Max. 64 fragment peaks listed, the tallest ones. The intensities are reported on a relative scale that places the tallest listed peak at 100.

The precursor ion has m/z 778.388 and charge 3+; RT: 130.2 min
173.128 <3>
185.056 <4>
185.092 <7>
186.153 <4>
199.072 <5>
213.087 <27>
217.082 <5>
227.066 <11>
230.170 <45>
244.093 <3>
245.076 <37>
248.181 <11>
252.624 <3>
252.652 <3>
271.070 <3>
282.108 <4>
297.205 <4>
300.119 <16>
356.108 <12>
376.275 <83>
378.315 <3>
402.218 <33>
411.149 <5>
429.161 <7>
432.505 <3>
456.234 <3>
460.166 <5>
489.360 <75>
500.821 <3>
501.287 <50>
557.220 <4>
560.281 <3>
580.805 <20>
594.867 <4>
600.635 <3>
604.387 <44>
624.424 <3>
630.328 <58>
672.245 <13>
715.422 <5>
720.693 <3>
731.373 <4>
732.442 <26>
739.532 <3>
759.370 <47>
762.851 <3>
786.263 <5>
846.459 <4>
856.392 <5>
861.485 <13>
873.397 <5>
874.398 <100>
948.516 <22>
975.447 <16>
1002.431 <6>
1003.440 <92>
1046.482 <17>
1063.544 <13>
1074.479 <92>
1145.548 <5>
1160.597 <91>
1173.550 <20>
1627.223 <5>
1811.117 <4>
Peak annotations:
376.275  y1 +K[TMT6plex]
489.360  y2 +I
604.387  y3 +D
732.442  y4 +Q
861.485  y5 +E
948.516  y6 +S
1063.544  y7 +D
1160.597  y8 +P
580.805  y8(2+)
402.218  b2 +[TMT6plex]-GD
501.287  b3 +V
630.328  b4 +E
759.370  b5 +E
874.398  b6 +D
1003.440  b7 +E
1074.479  b8 +A
1173.550  b9 +V
715.422  y4-NH3
856.392  b6-H2O
731.373  a5
975.447  a7
1046.482  a8
1145.548  a9
185.092  internal-PD-CO
199.072  internal-SE-H2O
213.087  internal-PD
217.082  internal-SE
227.066  internal-ED-H2O
244.093  internal-QD
245.076  internal-ED
282.108  internal-PDS-H2O
300.119  internal-PDS
429.161  internal-PDSE
460.166  internal-DSEQ
557.220  internal-PDSEQ
672.245  internal-PDSEQD
230.170  whole tag
Putative peptide: [TMT6plex]-GDVEEDEAVPDSEQDIK[TMT6plex]
Chance of being right: 0.99
PTMs: a TMT 6/10/11-plex tag on the N-terminus and a TMT 6/10/11-plex tag on K17
Molecular formula: C92[13C]8H159N21[15N]2O40
Monoisotopic mass: 2332.1324 Da
Bonds covered: 15 of 16
Protein: Transportin-2 (TNPO2, O14787)
Position in protein: 318-334
Species: Homo sapiens

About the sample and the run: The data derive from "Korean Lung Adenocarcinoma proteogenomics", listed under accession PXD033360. Derived from Homo sapiens. Experimental condition: material: lung tissue; clinical group: never-smoker lung adenocarcinoma without EGFR or ALK alteration; extract: tryptic peptides, high-pH reversed-phase fraction, global proteome; fraction: 17. Proteolytic enzyme: trypsin. Mass spectrometer: Q Exactive. Fragmentation method: HCD.